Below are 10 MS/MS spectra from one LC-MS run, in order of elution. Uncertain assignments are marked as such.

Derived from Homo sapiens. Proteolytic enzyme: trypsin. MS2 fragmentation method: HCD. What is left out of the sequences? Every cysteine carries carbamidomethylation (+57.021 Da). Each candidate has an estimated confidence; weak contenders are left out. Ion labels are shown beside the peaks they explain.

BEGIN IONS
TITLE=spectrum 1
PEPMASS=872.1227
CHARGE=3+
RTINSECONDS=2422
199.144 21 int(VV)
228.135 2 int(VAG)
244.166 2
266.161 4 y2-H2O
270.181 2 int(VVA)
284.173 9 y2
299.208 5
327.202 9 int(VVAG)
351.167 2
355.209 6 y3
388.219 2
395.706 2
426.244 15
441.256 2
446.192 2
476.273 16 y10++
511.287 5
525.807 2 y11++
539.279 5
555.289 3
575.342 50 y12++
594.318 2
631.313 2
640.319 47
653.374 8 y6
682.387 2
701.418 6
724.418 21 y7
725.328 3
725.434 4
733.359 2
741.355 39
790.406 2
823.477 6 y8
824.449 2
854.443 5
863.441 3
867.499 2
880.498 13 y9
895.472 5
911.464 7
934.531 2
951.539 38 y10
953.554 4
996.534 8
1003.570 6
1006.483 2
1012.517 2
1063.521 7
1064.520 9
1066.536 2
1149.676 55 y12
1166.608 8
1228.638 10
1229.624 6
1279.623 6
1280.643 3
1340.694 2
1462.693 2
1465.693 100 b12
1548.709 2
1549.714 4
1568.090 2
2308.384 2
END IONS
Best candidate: (ac)-EFTPQMQAAYQKVVAGVANALAHK 90%

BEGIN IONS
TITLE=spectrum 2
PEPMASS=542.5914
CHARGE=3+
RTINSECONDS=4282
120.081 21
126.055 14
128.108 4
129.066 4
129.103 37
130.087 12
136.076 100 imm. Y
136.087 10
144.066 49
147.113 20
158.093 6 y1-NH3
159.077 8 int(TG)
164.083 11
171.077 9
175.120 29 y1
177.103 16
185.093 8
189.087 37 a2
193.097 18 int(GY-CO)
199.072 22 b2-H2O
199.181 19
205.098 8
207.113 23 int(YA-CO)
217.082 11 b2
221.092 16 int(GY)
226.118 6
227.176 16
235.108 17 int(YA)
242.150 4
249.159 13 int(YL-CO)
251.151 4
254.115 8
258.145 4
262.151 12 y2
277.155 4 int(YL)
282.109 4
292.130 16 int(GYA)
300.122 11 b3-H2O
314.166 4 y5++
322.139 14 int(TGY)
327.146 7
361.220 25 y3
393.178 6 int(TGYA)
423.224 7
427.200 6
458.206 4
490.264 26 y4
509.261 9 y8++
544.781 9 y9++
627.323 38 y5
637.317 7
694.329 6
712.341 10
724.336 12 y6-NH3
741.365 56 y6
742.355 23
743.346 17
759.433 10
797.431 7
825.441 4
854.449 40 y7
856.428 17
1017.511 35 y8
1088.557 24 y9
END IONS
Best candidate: DTTGYAYLNHEVSR 99%

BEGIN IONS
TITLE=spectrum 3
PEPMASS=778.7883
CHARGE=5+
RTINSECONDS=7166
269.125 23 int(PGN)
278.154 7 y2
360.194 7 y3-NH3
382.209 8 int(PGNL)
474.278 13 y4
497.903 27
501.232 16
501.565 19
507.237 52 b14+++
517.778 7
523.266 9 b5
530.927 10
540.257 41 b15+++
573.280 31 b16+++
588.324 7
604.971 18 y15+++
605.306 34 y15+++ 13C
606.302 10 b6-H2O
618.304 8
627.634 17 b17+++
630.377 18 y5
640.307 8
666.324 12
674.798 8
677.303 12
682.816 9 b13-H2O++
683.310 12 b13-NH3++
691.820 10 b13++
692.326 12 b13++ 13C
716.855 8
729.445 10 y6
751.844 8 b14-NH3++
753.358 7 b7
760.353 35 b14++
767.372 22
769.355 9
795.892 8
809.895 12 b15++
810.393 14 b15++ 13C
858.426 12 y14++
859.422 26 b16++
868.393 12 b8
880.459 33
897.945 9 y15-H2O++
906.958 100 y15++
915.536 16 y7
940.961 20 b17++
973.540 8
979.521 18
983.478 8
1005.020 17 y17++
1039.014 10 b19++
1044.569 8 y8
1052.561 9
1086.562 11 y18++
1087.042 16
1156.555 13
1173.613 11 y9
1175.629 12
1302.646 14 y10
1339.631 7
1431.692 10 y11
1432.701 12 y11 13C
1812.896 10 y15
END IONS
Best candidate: HQGTVTEDKNNASHVVYPVPGNLEEEEWVRPVMK with an M+1 precursor 90%

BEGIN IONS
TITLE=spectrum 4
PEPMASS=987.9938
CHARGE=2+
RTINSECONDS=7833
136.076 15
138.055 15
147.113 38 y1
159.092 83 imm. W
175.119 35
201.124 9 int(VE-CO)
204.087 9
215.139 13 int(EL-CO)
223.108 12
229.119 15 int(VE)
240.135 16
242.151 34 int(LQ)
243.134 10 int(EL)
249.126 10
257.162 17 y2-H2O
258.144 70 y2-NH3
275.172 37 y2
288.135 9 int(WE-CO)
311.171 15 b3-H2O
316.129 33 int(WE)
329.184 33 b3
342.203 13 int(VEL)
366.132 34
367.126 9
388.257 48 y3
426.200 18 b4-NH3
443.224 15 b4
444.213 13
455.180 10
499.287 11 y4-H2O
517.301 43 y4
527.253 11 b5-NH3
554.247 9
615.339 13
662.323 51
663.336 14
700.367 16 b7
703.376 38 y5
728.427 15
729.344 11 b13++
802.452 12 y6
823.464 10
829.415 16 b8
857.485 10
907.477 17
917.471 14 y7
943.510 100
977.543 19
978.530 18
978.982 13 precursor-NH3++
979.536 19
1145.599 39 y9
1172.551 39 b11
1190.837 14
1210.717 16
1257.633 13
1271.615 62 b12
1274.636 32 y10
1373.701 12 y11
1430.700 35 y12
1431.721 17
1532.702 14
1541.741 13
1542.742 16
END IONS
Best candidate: KAENTGVELDDVWELQK with an M+1 precursor 90%

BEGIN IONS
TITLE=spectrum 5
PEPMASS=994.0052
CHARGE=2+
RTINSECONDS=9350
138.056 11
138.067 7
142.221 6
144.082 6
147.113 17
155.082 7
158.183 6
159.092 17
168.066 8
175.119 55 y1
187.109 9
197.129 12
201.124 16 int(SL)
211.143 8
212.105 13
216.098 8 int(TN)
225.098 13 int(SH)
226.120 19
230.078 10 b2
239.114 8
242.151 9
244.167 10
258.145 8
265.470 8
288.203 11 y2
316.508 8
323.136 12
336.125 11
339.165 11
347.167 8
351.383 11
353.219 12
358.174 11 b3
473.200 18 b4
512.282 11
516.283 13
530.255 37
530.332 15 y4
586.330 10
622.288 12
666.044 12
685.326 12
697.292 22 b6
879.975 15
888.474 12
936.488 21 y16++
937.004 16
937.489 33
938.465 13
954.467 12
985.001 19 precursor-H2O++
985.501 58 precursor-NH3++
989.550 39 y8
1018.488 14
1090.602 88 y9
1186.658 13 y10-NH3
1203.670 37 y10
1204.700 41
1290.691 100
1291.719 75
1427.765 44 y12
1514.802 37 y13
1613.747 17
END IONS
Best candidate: N(deam)NKDSHSLTTNIMEILR 70% / NN(deam)KDSHSLTTNIMEILR 25%
The fragments leave the site open.

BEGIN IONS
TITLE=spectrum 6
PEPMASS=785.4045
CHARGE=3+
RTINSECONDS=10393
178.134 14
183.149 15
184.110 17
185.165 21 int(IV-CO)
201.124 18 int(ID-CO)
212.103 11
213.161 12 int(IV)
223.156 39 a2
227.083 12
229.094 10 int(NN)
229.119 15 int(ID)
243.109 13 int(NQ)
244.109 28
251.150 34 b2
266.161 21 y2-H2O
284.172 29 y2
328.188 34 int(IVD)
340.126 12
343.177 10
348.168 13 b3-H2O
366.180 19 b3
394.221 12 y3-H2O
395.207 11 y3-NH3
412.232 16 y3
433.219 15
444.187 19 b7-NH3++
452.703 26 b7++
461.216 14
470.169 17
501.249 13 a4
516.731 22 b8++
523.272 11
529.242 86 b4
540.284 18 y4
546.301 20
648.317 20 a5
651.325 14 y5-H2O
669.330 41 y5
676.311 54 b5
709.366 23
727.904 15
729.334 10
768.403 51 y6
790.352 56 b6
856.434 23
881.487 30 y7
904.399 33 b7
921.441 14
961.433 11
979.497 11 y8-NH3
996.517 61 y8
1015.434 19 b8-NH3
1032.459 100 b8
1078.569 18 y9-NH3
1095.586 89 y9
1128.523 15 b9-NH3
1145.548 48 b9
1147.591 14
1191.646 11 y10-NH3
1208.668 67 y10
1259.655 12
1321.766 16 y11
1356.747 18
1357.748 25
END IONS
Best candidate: HIDYFNNQIIVDLVEQQHK with an M+1 precursor 90%

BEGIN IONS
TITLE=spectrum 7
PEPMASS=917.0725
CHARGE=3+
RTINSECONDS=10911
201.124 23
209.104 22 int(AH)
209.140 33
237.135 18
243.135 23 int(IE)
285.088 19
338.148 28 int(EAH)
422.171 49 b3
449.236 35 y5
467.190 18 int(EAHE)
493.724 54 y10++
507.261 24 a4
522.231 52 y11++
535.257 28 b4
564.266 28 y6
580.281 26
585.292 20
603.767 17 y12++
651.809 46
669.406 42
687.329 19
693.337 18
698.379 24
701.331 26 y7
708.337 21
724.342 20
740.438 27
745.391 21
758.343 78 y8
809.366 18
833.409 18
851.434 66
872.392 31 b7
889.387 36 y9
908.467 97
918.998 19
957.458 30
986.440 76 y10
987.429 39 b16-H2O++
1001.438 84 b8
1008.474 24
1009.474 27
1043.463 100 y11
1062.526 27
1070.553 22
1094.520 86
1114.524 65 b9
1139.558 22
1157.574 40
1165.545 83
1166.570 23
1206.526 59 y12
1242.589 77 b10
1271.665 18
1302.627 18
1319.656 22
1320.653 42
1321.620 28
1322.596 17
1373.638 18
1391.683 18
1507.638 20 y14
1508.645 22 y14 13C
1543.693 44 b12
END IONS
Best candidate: (pyro)-QYFIEAHEIQWDYGPMGHDGSTGK 99%

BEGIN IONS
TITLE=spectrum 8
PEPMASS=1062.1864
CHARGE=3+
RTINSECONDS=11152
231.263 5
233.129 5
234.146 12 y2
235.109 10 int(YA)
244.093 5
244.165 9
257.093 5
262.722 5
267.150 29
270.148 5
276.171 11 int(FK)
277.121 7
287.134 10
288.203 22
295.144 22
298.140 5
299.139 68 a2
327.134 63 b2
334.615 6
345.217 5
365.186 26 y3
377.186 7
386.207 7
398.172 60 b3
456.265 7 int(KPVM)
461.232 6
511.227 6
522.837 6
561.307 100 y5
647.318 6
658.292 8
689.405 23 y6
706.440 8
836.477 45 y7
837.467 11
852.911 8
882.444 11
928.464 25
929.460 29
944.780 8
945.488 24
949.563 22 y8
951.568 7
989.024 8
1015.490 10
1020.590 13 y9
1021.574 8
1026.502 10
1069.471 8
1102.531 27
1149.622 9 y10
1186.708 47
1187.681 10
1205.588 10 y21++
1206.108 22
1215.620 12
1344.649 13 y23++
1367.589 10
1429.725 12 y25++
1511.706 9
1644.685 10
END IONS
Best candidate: YYAVN(deam)YPLRDGIDDESYEAIFKPVMSK 70% / YYAVNYPLRDGIDDESYEAIFKPVMSK with an M+1 precursor 20%
The 1 Da shift has two readings: isotope or deamidation.

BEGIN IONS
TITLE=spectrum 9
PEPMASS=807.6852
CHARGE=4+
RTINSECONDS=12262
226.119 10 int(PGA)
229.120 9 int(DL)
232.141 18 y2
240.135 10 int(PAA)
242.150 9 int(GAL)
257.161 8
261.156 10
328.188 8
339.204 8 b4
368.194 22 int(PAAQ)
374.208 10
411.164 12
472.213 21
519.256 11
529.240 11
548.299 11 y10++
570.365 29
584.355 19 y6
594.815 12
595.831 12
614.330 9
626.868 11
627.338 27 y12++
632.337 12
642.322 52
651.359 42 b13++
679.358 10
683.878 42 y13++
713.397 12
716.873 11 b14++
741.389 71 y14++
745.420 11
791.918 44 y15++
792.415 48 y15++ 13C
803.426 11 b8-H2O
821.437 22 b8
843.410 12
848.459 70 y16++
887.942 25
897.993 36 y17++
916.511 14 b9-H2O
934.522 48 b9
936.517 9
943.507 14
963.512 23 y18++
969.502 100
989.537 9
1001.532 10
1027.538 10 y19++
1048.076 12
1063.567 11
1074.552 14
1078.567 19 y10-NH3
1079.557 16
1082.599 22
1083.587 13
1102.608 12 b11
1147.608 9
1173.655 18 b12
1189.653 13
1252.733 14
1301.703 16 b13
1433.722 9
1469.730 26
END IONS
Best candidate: LPGALMHTLPAAQMVITDLSAPEERPAALGR with an M+1 precursor 90%

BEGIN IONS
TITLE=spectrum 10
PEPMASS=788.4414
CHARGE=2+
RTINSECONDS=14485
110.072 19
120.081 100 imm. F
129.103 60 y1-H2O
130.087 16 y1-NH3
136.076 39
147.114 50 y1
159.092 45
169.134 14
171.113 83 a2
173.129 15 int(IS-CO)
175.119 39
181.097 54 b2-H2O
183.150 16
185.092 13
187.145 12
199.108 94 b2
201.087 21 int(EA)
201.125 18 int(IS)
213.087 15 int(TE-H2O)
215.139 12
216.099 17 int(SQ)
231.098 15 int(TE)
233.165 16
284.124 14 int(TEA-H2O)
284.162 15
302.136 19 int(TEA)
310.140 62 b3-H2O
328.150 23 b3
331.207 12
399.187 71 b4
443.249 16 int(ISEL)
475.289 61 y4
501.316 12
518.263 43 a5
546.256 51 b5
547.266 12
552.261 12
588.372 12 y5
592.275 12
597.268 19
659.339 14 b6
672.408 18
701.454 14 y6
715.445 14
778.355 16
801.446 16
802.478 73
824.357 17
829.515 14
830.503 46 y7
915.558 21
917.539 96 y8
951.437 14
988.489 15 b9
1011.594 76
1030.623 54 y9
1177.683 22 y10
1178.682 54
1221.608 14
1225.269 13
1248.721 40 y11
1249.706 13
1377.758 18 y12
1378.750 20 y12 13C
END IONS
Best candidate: PTEAFISELLSQLK 99%